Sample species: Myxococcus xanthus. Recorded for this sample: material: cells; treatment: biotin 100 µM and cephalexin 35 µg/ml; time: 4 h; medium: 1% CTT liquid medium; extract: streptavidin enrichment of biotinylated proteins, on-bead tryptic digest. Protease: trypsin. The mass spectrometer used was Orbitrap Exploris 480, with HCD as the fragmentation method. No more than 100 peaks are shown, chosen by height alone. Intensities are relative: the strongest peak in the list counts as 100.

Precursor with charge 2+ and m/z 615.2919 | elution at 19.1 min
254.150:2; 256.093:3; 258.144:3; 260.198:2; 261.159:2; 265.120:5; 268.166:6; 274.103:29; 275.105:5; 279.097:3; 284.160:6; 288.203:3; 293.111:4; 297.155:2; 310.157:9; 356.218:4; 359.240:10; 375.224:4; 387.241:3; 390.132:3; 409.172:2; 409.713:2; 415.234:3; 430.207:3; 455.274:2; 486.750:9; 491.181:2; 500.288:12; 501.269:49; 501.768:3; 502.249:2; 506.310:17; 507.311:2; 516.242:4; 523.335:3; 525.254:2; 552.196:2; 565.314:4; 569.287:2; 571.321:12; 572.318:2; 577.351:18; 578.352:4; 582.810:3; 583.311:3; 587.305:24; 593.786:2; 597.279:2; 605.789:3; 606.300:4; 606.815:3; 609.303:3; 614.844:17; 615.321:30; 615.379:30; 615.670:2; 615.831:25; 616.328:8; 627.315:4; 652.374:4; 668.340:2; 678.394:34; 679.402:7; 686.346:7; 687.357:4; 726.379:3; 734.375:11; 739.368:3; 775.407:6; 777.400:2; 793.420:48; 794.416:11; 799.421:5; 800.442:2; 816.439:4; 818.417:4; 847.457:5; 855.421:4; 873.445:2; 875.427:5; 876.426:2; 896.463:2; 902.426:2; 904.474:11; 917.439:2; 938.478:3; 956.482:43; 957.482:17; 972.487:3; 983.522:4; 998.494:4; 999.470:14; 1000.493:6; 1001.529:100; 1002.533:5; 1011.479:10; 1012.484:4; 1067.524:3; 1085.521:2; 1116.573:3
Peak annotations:
y3 359.240
y4 506.310
y5 577.351
y6 678.394
y7 793.420
y8 956.482
y9 1085.521
b3 274.103
b5 552.196
y7-H2O 775.407
y8-H2O 938.478
y9-H2O 1067.524
b3-H2O 256.093
b3+i 275.105
y4+i 507.311
y5+i 578.352
y6+i 679.402
y8+i 957.482
Putative IDs:
  SGEYDTAFIAR	very strong
Modified residues: none
Formula: C54H80N14O19
Monoisotopic mass: 1228.5724 Da
Mass error: -2.6 ppm
Bond coverage: 7 of 10
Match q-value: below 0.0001
From protein: Acetyl-CoA carboxylase biotin carboxylase subunit (accA, Q9FAF5)
Protein positions: 435-445
Taxon: Myxococcus xanthus
Order taken from the database: S1-G2, I9-R11
Probably mixed in: TKPGLFPDVEK [z=2] - y3 375.224, y5 587.305, y6 734.375, y7 847.457, y8 904.474, y9 1001.529